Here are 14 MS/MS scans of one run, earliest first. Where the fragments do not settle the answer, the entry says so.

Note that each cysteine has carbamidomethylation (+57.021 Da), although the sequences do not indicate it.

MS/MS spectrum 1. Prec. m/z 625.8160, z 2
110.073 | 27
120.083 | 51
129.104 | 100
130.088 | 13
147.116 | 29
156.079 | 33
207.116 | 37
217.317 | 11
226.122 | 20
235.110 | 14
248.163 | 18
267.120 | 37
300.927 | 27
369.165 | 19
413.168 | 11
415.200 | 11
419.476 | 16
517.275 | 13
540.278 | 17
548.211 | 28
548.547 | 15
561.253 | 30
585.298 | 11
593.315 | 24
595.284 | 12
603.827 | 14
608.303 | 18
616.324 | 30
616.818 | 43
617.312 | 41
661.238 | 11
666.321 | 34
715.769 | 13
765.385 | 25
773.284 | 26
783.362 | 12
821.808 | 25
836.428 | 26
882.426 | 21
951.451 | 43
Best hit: GNKDAVASEMTK, secure
Ions assigned: 129.104 (y1-18); 130.088 (y1-17); 147.116 (y1); 248.163 (y2); 415.200 (b4); 540.278 (y10^2); 585.298 (b6); 595.284 (y5); 616.818 (precursor-18^2); 666.321 (y6); 765.385 (y7); 836.428 (y8); 951.451 (y9)

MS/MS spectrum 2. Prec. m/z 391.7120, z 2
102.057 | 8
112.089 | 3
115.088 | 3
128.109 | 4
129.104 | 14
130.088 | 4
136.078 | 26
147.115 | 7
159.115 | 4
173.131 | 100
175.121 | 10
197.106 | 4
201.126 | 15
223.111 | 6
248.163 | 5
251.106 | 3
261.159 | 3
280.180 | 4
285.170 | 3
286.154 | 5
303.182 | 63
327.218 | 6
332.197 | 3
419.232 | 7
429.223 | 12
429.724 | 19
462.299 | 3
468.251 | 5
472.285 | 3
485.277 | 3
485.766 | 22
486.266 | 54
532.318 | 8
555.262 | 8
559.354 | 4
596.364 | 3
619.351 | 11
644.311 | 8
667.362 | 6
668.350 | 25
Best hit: YSLSAGGK, secure
Ions assigned: 129.104 (y1-18); 130.088 (y1-17); 136.078 (imm. Y); 147.115 (y1); 223.111 (a2); 251.106 (b2); 261.159 (y3); 332.197 (y4); 419.232 (y5); 532.318 (y6); 619.351 (y7)

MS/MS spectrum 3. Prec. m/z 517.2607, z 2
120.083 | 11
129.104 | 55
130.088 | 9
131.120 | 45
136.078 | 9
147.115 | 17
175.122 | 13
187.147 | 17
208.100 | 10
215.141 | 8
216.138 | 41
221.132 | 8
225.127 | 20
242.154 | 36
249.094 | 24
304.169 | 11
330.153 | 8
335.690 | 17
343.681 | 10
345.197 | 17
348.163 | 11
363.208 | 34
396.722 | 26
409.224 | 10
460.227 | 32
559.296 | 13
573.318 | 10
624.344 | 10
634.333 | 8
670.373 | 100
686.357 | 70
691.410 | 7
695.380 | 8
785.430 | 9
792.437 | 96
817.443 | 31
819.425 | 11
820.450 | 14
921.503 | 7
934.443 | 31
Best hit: M[Oxidation]TVPEVADR, probable
Ions assigned: 175.122 (y1); 249.094 (b2); 330.153 (b3-18); 343.681 (y6^2); 348.163 (b3); 686.357 (y6); 785.430 (y7)

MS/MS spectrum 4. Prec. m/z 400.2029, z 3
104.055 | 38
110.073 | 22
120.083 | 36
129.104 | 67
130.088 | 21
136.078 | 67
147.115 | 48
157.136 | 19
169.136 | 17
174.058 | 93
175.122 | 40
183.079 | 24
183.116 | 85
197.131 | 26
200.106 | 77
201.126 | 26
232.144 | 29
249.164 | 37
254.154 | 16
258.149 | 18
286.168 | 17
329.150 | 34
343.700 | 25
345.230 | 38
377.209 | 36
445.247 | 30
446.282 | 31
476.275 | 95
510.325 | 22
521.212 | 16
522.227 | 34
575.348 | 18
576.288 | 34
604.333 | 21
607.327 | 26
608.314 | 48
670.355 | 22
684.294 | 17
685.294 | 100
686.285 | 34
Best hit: KTSGAMM[Oxidation]MLGR, favoured / KTSGAM[Oxidation]MMLGR, outside chance
Positional isomers that this scan does not fully resolve.
Ions assigned (first sequence): 104.055 (imm. M); 175.122 (y1); 232.144 (y2); 345.230 (y3); 445.247 (b5); 476.275 (y4); 576.288 (b6)

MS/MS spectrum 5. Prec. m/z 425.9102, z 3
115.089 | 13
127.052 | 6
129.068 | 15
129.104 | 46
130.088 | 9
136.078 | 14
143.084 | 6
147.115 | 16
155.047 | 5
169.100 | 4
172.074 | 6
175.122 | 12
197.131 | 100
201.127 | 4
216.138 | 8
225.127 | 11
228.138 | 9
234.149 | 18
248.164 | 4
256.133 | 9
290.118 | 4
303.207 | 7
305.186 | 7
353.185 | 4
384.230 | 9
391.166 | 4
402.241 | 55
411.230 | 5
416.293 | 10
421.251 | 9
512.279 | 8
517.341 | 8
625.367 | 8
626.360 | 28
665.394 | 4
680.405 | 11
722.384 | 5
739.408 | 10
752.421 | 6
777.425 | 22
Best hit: AADLKPLYQEK, probable
Ions assigned: 115.089 (a2); 130.088 (y1-17); 136.078 (imm. Y); 143.084 (b2); 147.115 (y1); 353.185 (b4-18); 777.425 (y6)

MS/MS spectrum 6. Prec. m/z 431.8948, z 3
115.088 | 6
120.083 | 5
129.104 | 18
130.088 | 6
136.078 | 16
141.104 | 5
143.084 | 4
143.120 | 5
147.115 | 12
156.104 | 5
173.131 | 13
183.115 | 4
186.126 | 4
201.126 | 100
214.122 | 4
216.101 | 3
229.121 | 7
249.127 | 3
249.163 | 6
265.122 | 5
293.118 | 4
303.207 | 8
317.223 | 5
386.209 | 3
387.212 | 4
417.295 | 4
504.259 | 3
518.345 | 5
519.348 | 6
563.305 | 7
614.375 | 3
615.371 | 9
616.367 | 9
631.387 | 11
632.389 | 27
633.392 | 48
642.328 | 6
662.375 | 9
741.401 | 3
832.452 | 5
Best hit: LYEFVTEHQK, probable
Ions assigned: 120.083 (imm. F); 130.088 (y1-17); 136.078 (imm. Y); 147.115 (y1); 249.163 (a2); 642.328 (y5); 741.401 (y6)

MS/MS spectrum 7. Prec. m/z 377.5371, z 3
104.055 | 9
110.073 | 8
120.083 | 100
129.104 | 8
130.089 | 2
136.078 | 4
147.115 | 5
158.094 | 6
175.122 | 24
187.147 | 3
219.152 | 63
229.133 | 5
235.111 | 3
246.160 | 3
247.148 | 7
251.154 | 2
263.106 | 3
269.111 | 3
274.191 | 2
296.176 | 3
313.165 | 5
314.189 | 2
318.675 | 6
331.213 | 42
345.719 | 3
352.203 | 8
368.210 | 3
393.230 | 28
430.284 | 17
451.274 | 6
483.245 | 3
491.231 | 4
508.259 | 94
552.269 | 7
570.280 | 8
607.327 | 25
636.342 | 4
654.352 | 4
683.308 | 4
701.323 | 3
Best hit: TLHMSMVGVR, secure
Ions assigned: 104.055 (imm. M); 110.073 (imm. H); 158.094 (y1-17); 175.122 (y1); 187.147 (a2); 274.191 (y2); 314.189 (y3-17); 331.213 (y3); 352.203 (b3); 430.284 (y4); 483.245 (b4); 552.269 (b5-18); 570.280 (b5); 683.308 (b6-18); 701.323 (b6)

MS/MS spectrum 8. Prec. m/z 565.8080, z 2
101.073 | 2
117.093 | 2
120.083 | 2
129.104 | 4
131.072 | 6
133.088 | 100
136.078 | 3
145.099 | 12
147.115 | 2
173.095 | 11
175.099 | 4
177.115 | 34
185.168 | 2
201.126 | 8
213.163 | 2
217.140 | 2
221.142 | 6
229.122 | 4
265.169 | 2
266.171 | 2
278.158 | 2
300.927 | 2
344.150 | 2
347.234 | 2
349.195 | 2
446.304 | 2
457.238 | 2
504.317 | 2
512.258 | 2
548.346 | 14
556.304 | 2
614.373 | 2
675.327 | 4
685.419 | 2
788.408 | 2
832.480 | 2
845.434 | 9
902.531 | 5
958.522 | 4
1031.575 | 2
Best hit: TALGIYYAMK, secure
Ions assigned: 129.104 (y1-18); 136.078 (imm. Y); 145.099 (a2); 147.115 (y1); 173.095 (b2); 278.158 (y2); 349.195 (y3); 512.258 (y4); 675.327 (y5); 788.408 (y6); 845.434 (y7); 958.522 (y8)
Probable second peptide in the scan: VEDDLIVLSK, charge 2, m/z 565.83; its peaks: 229.122 (b2); 344.150 (b3); 347.234 (y3); 446.304 (y4); 902.531 (y8); 1031.575 (y9)

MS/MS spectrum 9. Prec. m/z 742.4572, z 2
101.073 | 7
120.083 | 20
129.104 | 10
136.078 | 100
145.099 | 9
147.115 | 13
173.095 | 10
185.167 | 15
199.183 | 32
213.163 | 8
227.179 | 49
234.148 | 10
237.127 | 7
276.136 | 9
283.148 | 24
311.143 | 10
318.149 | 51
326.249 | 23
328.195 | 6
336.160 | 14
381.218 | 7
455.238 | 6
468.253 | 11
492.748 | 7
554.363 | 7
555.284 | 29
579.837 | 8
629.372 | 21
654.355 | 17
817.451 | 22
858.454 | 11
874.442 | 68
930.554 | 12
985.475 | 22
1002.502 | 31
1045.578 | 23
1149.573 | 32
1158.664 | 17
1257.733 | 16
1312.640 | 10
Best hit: IIVLDLSANRLEK, secure
Ions assigned: 129.104 (y1-18); 147.115 (y1); 199.183 (a2); 227.179 (b2); 326.249 (b3); 554.363 (b5); 579.837 (y10^2); 629.372 (y11^2); 930.554 (y8); 1045.578 (y9); 1158.664 (y10); 1257.733 (y11)

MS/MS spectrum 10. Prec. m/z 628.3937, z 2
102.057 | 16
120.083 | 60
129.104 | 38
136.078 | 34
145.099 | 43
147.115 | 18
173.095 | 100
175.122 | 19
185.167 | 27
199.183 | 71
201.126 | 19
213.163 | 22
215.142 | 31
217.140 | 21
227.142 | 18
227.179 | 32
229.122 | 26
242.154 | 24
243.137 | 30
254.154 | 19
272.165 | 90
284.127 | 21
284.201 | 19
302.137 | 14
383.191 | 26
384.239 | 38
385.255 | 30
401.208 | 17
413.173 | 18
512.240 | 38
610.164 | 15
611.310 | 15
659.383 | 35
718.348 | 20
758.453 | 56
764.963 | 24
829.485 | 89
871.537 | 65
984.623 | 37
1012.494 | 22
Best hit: TAVIIVAEQIAK, secure
Ions assigned: 102.057 (imm. E); 129.104 (y1-18); 145.099 (a2); 147.115 (y1); 173.095 (b2); 201.126 (y2-17); 254.154 (b3-18); 272.165 (b3); 284.201 (internal AVI); 659.383 (y6); 758.453 (y7); 871.537 (y8); 984.623 (y9)

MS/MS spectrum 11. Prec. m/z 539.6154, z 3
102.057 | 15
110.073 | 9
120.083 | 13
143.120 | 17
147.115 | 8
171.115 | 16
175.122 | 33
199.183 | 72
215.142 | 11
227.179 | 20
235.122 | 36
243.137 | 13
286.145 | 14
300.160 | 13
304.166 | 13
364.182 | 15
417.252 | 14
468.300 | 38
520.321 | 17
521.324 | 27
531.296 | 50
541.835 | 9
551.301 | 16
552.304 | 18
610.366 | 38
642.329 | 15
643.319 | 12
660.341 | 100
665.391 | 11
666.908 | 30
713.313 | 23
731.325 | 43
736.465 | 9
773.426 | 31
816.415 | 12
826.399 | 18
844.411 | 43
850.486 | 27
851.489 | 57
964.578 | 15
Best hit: HPFYGELIENLER, secure
Ions assigned: 102.057 (imm. E); 110.073 (imm. H); 120.083 (imm. F); 175.122 (y1); 199.183 (internal LI-28); 215.142 (internal EL-28); 227.179 (internal LI); 235.122 (b2); 243.137 (internal EL); 300.160 (internal GEL); 304.166 (y2); 364.182 (b3-18); 417.252 (y3); 531.296 (y4); 642.329 (y5-18); 643.319 (y5-17); 660.341 (y5); 713.313 (b6-18); 731.325 (b6); 773.426 (y6); 816.415 (a7); 826.399 (b7-18); 844.411 (b7)

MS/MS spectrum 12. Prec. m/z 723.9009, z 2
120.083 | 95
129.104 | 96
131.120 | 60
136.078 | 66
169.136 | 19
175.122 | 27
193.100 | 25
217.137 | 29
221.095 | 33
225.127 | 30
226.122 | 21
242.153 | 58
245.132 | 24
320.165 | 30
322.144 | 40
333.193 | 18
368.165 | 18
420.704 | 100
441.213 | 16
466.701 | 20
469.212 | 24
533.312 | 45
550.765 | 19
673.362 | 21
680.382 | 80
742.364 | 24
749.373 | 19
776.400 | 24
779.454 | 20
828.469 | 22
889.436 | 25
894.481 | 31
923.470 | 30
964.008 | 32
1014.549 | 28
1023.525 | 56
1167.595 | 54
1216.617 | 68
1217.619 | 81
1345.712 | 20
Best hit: GYVLWDNTPIIR, probable
Ions assigned: 136.078 (imm. Y); 175.122 (y1); 193.100 (a2); 221.095 (b2); 320.165 (b3); 828.469 (y7); 1014.549 (y8)

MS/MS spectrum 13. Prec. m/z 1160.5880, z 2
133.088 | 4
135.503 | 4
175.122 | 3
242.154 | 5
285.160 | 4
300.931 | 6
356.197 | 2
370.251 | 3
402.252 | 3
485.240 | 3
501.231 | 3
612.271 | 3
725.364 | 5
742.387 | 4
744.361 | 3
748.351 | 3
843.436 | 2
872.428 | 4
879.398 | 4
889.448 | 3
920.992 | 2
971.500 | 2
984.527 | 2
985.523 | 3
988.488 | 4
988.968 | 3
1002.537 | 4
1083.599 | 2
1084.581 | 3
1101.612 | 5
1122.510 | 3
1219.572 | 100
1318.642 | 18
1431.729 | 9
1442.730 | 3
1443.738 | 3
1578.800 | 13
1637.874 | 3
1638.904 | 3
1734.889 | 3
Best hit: LQNETGVFLVPGSVMGCEGGLR, secure
Ions assigned: 175.122 (y1); 242.154 (b2); 356.197 (b3); 402.252 (y4); 485.240 (b4); 725.364 (b7-17); 742.387 (b7); 748.351 (y7); 872.428 (b8-17); 879.398 (y8); 889.448 (b8); 984.527 (b9-18); 985.523 (b9-17); 1002.537 (b9); 1083.599 (b10-18); 1084.581 (b10-17); 1101.612 (b10); 1122.510 (y11); 1219.572 (y12); 1318.642 (y13); 1431.729 (y14); 1578.800 (y15); 1734.889 (y17)

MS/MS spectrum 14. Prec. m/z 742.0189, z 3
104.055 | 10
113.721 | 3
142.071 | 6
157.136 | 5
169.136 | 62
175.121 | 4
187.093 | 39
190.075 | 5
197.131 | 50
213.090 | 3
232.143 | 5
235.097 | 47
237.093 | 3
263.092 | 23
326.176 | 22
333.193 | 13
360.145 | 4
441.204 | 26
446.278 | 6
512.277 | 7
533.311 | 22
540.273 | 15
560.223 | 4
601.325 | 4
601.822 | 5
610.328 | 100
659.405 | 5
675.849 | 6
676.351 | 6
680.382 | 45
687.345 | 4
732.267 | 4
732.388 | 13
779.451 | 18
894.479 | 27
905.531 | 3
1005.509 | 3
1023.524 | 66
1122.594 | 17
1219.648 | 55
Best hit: HSSSDAM[Oxidation]PDVAAIEALIQSHE, uncertain
Ions assigned: 104.055 (imm. M); 732.267 (b7)

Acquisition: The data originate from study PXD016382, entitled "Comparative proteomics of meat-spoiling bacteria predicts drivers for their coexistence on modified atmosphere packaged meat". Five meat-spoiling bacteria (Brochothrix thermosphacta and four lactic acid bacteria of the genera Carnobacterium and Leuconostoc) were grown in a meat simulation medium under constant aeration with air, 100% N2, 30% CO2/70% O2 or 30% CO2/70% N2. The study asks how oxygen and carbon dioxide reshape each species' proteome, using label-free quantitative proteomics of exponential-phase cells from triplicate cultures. Recorded for this sample: material: bacterial cells; medium: meat simulation medium; time: exponential growth phase. Digestion of the proteins employed trypsin. Fragment spectra were generated by HCD and measured on Q Exactive HF-X.